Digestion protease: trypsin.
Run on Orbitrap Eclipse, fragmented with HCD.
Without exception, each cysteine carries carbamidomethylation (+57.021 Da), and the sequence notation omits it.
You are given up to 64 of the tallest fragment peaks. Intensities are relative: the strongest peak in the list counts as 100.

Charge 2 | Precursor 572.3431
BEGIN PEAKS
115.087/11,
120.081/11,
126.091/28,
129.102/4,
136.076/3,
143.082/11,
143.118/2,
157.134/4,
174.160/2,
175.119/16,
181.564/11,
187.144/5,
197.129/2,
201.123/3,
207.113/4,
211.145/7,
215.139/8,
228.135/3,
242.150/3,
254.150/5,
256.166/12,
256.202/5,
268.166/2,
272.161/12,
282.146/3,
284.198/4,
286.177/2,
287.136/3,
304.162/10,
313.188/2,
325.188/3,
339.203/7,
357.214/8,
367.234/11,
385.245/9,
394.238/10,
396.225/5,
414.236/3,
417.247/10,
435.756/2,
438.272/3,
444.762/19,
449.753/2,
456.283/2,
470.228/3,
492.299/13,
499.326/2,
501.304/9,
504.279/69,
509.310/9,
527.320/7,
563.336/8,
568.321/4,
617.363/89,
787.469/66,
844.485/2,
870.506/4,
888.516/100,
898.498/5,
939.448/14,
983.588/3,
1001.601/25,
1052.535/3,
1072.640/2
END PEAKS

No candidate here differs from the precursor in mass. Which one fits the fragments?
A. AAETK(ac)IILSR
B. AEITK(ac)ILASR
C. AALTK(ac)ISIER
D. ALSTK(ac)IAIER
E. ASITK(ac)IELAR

Choice C (AALTK(ac)ISIER). Matched b and y ion counts: 5 for A, 2 for B, 16 for C, 5 for D and 3 for E.

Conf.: near certain, 99%
Assignments: 115.087 a2, 126.091 immonium K(ac)-NH3, 143.082 b2, 143.118 immonium K(ac), 175.119 y1, 187.144 int LT-CO, 197.129 int LT-H2O, 201.123 int IS, 215.139 int LT, 254.150 int TK(ac)-H2O, 256.166 b3, 256.202 int K(ac)I-CO, 268.166 int ALT-H2O, 272.161 int TK(ac), 284.198 int K(ac)I, 286.177 int ALT, 287.136 y2-NH3, 304.162 y2, 339.203 b4-H2O, 357.214 b4, 367.234 int LTK(ac)-H2O, 385.245 int LTK(ac), 394.238 y6++, 417.247 y3, 435.756 y7-H2O++, 444.762 y7++, 456.283 int ALTK(ac), 492.299 y8-H2O++, 499.326 a5, 501.304 y8++, 504.279 y4, 509.310 b5-H2O, 527.320 b5, 563.336 p-H2O++, 617.363 y5, 787.469 y6, 870.506 y7-H2O, 888.516 y7, 983.588 y8-H2O, 1001.601 y8, 1072.640 y9